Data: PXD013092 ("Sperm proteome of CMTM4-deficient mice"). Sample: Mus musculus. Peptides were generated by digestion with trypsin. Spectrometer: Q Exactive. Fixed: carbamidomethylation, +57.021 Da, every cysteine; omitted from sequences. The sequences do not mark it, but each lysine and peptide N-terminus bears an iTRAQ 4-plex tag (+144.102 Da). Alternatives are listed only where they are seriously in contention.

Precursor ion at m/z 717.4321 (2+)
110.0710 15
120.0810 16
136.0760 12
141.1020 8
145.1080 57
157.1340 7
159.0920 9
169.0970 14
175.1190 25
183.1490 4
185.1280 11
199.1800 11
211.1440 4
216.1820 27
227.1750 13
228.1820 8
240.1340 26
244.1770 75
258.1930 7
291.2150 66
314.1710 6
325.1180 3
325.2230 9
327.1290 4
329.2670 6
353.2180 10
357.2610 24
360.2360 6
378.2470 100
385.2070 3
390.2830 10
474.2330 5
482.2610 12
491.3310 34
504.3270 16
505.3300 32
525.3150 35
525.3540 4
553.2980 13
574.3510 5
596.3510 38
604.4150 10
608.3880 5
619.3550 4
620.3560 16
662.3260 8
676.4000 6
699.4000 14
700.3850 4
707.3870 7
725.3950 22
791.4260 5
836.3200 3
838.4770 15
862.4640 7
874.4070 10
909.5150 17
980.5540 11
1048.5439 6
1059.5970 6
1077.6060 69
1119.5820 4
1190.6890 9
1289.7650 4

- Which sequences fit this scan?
  VIPAALEAFSK
Probability: 99%

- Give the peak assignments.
  y1	291.2150
y2	378.2470
y3	525.3150
y4	596.3510
y5	725.3950
y6	838.4770
y7	909.5150
y8	980.5540
y9	1077.6060
y10	1190.6890
b1	244.1770
b2	357.2610
b4	525.3540
y2-H2O	360.2360
y5-H2O	707.3870
y9-H2O	1059.5970
a1	216.1820
a2	329.2670
internal-PA-CO	141.1020
internal-AL-CO	157.1340
internal-PA	169.0970
internal-IP-CO	183.1490
internal-AL	185.1280
internal-IP	211.1440
internal-PAA	240.1340
internal-ALE	314.1710
internal-IPAA	353.2180
internal-AALE	385.2070
internal-PAALE	482.2610
internal-PAALEA	553.2980
immonium F	120.0810
cleaved tag	145.1080

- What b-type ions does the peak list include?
  b1, b2 and b4.